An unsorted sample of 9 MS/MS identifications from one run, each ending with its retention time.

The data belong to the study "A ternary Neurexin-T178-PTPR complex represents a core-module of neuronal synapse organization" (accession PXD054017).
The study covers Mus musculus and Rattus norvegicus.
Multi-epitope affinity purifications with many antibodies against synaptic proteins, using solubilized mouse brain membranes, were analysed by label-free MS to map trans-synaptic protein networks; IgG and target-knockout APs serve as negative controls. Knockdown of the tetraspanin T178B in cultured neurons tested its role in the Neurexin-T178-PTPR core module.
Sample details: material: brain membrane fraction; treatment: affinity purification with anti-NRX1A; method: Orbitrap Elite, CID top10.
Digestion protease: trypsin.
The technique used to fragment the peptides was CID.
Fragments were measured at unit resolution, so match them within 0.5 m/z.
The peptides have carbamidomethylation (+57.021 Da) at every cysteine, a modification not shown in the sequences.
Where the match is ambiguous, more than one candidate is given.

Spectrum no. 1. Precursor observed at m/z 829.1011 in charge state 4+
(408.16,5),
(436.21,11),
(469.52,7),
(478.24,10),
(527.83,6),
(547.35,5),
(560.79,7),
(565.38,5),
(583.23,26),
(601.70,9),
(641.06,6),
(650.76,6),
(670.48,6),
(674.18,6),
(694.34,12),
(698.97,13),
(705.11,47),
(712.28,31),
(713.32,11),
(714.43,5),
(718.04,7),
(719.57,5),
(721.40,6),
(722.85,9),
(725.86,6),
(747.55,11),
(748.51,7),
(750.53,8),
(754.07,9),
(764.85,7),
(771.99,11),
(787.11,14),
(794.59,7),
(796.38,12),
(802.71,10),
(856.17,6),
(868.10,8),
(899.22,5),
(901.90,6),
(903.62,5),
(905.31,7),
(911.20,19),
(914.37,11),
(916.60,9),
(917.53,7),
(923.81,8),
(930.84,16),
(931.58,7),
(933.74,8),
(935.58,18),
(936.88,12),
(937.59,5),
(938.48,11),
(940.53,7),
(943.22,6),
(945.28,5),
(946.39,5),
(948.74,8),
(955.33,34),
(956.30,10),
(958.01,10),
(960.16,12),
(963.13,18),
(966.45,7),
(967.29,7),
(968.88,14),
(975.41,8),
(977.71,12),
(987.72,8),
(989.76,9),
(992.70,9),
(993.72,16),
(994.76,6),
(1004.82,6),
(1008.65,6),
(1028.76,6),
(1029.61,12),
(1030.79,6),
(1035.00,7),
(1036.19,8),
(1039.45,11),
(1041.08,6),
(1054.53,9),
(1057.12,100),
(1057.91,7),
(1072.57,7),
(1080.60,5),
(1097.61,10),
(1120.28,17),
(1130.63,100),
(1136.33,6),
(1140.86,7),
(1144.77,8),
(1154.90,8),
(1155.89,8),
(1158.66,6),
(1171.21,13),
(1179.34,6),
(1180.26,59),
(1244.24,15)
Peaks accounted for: y3 436.21, y4 583.23, y5 712.28, y7 955.33, y7²⁺ 478.24, y8 1054.53, y11²⁺ 722.85, y17²⁺ 1097.61, b9 1120.28, b15²⁺ 935.58, b16²⁺ 992.70, b17²⁺ 1057.12, b17³⁺ 705.11, b18²⁺ 1130.63, b19²⁺ 1180.26, b20²⁺ 1244.24, b22³⁺ 911.20, y5-H2O 694.34, y21³⁺ or y7-NH3 938.48, y5+i 713.32, y7+i 956.30
Match: KGEVSCCWICTACKENEFVQDEFTCR
Confidence: firm, 99%
Alternative assignments: none in contention
RT (min): 63.3

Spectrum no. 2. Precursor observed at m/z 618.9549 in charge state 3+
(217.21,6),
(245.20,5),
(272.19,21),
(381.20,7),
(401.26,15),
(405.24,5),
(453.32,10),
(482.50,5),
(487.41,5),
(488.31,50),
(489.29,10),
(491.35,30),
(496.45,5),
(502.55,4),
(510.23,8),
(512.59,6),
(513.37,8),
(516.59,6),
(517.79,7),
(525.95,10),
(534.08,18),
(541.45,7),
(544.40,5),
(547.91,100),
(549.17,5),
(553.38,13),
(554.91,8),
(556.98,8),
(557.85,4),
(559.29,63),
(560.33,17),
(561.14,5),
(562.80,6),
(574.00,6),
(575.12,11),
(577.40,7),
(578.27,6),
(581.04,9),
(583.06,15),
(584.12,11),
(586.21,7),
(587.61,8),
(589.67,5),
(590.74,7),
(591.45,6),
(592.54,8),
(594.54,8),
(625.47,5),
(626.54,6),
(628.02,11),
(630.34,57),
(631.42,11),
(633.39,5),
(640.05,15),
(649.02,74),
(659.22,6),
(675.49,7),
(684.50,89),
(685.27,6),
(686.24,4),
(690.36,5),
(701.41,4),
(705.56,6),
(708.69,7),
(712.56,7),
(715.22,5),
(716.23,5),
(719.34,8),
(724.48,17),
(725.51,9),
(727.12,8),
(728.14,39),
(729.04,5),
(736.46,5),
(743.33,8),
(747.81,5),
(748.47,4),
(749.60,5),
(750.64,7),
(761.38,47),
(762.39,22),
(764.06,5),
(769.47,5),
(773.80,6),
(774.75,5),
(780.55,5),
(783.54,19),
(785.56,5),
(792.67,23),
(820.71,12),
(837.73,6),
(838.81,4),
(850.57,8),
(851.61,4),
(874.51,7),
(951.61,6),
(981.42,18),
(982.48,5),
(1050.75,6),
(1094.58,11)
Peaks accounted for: y2 272.19, y3 401.26, y4 488.31, y6 630.34, y7 761.38, y8 874.51, b6 690.36, b8 981.42, b8²⁺ 491.35, b9 1094.58, b9²⁺ 547.91, b12²⁺ 684.50, b13²⁺ 728.14, b14²⁺ 792.67, y7-H2O 743.33, b14-H2O²⁺ 783.54, y5 or b5 559.29, b11-H2O²⁺ or y11-H2O²⁺ 640.05, y11²⁺ or b11²⁺ 649.02, y4+i 489.29, y6+i 631.42, y7+i 762.39, b8+i 982.48
Match: TGRPFMCMIMAASEPR
Confidence: firm, 99%
Alternative assignments: none in contention
RT (min): 62.7

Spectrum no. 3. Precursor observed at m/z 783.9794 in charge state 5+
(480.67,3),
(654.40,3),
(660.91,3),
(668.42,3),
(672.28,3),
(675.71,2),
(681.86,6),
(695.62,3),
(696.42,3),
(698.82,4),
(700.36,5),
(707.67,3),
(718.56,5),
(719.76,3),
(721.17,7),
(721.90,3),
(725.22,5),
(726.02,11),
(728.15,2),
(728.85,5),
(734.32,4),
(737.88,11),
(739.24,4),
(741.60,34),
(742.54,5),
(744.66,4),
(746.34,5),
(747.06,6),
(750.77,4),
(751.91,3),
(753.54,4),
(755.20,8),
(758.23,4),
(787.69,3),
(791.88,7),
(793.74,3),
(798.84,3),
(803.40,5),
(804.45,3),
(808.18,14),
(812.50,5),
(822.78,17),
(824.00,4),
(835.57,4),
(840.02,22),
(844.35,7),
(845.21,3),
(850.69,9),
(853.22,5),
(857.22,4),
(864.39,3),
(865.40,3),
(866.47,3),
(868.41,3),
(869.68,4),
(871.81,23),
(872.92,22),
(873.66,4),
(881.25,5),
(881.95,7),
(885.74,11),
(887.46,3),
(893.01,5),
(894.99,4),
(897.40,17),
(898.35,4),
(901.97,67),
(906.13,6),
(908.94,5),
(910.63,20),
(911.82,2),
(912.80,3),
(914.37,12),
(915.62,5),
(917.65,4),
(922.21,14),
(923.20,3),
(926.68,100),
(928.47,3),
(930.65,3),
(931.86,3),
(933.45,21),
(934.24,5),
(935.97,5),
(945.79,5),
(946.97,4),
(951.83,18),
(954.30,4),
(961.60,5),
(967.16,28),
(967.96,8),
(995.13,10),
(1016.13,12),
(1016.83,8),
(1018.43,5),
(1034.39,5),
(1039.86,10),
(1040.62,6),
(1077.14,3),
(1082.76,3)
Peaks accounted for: y18³⁺ 741.60, y21³⁺ 822.78, y24³⁺ 933.45, y26³⁺ 1016.13, y27³⁺ 1039.86, b6 672.28, b9 1018.43, b24³⁺ 910.63, y23³⁺ or y15²⁺ 914.37, b18²⁺ or y25³⁺ 967.16
Match: LTVDDQQAM[+15.9949]TGQM[+15.9949]AGDHTRLEFHNIETGIITERR
Confidence: good, 95%
Alternative assignments: none in contention
RT (min): 53.1

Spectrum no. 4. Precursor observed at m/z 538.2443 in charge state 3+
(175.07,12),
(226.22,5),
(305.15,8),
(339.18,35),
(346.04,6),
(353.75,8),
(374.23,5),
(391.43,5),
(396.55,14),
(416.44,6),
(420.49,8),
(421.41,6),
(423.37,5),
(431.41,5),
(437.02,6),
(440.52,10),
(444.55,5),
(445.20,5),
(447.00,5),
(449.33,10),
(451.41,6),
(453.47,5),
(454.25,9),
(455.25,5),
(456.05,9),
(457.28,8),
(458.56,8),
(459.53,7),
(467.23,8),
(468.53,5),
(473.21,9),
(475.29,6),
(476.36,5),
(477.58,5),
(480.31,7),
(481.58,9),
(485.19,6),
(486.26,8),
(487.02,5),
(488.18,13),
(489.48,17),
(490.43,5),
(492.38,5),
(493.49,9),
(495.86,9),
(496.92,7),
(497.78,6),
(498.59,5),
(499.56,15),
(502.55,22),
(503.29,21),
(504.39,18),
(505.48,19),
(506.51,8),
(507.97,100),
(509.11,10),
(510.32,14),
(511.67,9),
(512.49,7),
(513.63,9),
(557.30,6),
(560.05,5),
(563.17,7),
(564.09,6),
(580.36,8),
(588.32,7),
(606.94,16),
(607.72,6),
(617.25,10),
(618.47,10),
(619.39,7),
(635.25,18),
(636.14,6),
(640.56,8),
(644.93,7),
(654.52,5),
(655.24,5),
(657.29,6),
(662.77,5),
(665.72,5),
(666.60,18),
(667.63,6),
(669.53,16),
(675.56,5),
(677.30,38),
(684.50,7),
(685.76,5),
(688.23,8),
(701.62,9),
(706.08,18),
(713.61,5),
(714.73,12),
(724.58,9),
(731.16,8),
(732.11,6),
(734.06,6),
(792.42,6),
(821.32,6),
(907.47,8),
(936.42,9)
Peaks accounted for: y5 580.36, y6 677.30, y6²⁺ 339.18, y7 792.42, y7²⁺ 396.55, y8 907.47, y8²⁺ 454.25, y13²⁺ 714.73, b5 488.18, b6 635.25, b8 821.32, b9 936.42, b6-H2O 617.25, b10-H2O²⁺ 507.97, b6+i 636.14
Match: IASSEFADDPCSSVK
Confidence: firm, 99%
Alternative assignments: none in contention
RT (min): 39.3

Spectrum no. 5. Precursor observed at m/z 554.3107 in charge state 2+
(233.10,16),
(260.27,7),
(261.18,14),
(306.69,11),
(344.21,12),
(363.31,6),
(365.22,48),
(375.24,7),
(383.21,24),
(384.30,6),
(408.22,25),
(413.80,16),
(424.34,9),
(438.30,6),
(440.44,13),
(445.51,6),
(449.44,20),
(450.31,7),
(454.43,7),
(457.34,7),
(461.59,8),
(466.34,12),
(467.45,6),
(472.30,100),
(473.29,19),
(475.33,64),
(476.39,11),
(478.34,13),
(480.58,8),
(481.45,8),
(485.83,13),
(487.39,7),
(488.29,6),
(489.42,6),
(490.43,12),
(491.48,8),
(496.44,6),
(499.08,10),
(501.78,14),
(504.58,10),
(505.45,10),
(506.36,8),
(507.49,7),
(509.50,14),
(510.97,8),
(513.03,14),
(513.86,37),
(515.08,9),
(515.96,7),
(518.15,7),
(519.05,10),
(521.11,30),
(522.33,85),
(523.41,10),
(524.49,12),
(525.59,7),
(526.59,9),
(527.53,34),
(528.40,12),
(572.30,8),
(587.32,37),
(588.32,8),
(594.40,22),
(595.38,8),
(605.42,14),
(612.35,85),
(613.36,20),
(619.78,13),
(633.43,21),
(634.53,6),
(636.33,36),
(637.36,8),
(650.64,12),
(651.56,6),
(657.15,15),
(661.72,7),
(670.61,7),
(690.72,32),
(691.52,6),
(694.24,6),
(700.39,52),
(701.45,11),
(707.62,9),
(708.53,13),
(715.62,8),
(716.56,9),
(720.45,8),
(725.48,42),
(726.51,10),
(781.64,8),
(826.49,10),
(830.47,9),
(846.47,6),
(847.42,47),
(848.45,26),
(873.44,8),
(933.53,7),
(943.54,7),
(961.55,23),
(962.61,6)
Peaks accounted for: y2 260.27, y4 475.33, y5 612.35, y5²⁺ 306.69, y6 725.48, y6²⁺ 363.31, y7 826.49, y7²⁺ 413.80, y8²⁺ 449.44, y9²⁺ 499.08, b4 383.21, b5 496.44, b6 633.43, b7 720.45, b9 961.55, y4-H2O 457.34, y5-H2O 594.40, b4-H2O 365.22, b5-H2O 478.34, b8-H2O 830.47, b9-H2O 943.54, a9 933.53, b4+i 384.30, y4+i 476.39, y5+i 613.36, b6+i 634.53, y6+i 726.51, b9+i 962.61
Match: [-17.0265]-QVATLHSQLK
Confidence: firm, 99%
Alternative assignments: none in contention
RT (min): 38.0

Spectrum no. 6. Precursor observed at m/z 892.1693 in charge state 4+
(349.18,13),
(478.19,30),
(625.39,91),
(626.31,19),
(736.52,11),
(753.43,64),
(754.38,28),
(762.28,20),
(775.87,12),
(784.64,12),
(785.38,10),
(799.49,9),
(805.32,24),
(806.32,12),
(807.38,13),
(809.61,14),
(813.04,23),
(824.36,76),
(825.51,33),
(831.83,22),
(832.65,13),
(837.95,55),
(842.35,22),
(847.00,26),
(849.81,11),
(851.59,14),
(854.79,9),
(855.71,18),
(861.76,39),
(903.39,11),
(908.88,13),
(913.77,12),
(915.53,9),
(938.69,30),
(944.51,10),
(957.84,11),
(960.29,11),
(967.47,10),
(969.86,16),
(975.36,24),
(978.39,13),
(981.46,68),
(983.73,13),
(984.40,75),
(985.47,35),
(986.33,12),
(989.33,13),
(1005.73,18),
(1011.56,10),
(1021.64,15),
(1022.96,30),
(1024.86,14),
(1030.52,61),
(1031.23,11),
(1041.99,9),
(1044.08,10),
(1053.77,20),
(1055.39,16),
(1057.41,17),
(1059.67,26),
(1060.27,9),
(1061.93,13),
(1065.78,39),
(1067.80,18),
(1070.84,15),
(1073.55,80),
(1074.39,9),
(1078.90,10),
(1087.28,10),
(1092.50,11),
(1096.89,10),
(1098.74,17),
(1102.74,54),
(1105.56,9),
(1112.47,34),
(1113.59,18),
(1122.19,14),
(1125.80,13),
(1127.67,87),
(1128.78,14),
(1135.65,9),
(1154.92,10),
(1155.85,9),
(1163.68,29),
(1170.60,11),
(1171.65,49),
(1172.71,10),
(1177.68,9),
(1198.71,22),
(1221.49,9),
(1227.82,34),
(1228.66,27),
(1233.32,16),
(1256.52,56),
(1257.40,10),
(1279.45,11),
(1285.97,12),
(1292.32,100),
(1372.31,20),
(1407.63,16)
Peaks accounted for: y3 349.18, y4 478.19, y5 625.39, y6 753.43, y7 824.36, y8 984.40, y9 1055.39, y10 1112.47, b19²⁺ 1005.73, b23²⁺ 1227.82, b24²⁺ 1256.52, b24³⁺ 837.95, b25³⁺ 861.76, b27²⁺ 1407.63, b28³⁺ 981.46, b29³⁺ 1030.52, y7-NH3 807.38, y5+i 626.31, y6+i 754.38, y7+i 825.51, y8+i 985.47
Match: SVSVQTNLASPEPHLHPSQSEDLGACAQFESSR
Confidence: firm, 99%
Alternative assignments: none in contention
RT (min): 50.8

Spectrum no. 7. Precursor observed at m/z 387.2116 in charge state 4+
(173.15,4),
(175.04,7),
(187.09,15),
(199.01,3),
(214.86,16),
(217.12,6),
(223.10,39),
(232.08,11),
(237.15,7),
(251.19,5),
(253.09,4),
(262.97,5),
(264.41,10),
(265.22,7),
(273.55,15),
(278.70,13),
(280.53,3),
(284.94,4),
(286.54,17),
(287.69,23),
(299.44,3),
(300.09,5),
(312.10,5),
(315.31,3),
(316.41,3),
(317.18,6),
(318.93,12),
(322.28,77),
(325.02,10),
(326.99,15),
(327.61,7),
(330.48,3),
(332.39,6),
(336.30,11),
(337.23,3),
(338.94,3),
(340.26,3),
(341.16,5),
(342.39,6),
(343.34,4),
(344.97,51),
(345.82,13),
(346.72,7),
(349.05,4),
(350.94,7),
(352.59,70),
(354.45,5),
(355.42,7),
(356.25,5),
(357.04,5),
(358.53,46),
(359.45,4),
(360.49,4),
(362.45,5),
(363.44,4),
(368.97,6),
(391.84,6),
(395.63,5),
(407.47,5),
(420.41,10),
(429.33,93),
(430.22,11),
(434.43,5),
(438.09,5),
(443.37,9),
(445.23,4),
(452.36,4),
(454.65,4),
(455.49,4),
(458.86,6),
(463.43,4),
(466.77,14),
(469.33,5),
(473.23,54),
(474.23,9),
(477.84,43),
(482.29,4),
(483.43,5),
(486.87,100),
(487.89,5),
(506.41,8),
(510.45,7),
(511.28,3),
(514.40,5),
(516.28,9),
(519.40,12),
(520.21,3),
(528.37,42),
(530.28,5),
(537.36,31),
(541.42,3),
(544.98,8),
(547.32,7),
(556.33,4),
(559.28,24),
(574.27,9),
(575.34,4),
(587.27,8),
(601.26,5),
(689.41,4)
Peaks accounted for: y1 175.04, y5²⁺ 322.28, y7²⁺ 429.33, y8²⁺ 486.87, y8³⁺ 325.02, y9²⁺ 537.36, y9³⁺ 358.53, b2 317.18, b4 473.23, b5 574.27, b5²⁺ 287.69, b6²⁺ 344.97, b6-H2O²⁺ 336.30, b8-H2O²⁺ 443.37, b4+i 474.23, b5+i 575.34
Match: CRGVTDTLAQIRR
Confidence: firm, 99%
Alternative assignments: none in contention
RT (min): 38.6

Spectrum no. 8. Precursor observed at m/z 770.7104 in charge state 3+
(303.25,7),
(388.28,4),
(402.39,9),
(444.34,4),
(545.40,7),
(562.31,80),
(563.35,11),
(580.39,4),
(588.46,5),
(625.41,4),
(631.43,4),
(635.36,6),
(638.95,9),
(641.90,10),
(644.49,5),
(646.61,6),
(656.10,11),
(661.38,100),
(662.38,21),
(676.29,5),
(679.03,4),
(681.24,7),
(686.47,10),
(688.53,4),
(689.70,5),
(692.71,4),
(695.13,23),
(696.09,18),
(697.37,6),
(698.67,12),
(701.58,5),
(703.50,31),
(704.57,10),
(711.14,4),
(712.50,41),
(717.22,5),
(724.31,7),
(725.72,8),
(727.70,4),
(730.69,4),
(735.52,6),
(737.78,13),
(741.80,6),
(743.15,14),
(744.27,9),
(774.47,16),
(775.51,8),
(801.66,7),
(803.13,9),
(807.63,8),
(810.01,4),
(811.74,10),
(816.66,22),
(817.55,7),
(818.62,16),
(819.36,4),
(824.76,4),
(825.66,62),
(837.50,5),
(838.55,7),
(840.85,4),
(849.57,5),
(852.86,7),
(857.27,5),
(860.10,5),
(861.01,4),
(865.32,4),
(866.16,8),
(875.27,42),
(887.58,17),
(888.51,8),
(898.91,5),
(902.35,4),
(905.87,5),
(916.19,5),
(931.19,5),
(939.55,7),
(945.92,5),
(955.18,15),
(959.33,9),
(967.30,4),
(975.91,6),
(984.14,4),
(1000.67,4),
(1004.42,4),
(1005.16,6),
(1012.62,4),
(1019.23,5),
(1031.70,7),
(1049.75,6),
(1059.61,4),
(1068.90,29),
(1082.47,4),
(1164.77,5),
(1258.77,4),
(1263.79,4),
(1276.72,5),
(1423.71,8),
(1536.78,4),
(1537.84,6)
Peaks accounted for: y2 303.25, y3 402.39, y4 562.31, y5 661.38, y6 774.47, y7 887.58, y7²⁺ 444.34, y8 1000.67, y13²⁺ 838.55, y16²⁺ 1031.70, b5 635.36, b10²⁺ 656.10, b11 1423.71, b11²⁺ 712.50, b12 1536.78, b13²⁺ 825.66, b14²⁺ 875.27, b15²⁺ 955.18, b17²⁺ 1068.90, b11-H2O²⁺ 703.50, b13-H2O²⁺ 816.66, y4+i 563.35, y5+i 662.38, y6+i 775.51, y7+i 888.51
Match: FTEQEHPDYYLLLVCVQR
Confidence: firm, 99%
Alternative assignments: none in contention
RT (min): 69.0

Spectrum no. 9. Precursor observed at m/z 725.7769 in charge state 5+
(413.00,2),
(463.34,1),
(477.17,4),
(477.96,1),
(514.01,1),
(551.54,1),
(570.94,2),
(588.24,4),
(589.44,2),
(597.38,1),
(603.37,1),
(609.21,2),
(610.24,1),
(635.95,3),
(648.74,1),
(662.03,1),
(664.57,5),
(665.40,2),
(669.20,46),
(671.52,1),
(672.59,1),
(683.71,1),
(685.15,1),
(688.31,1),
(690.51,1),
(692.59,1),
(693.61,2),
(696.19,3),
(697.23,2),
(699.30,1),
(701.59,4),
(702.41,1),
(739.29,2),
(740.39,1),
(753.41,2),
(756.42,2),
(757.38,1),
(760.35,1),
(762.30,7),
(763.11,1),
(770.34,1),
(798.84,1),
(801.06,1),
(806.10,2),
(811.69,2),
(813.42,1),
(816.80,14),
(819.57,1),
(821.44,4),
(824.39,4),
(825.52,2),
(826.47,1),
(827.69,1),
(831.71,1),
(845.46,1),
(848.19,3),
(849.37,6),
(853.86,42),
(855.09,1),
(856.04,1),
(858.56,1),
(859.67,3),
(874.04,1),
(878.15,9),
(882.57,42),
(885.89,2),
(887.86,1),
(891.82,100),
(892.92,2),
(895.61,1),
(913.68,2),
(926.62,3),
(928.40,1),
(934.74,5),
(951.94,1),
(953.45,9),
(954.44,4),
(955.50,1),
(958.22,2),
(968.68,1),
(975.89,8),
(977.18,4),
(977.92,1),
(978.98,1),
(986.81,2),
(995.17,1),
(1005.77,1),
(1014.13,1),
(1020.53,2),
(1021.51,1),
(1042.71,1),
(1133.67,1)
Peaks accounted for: y5 588.24, y22³⁺ 816.80, y24³⁺ 891.82, b7 753.41, b8 824.39, b9 953.45, b9²⁺ 477.17, y5+i 589.44, b8+i 825.52, b9+i 954.44
Match: VDERPVGAEPQYPVRPVVPHPGDIGDFINEGLR
Confidence: firm, 99%
Alternative assignments: none in contention
RT (min): 67.1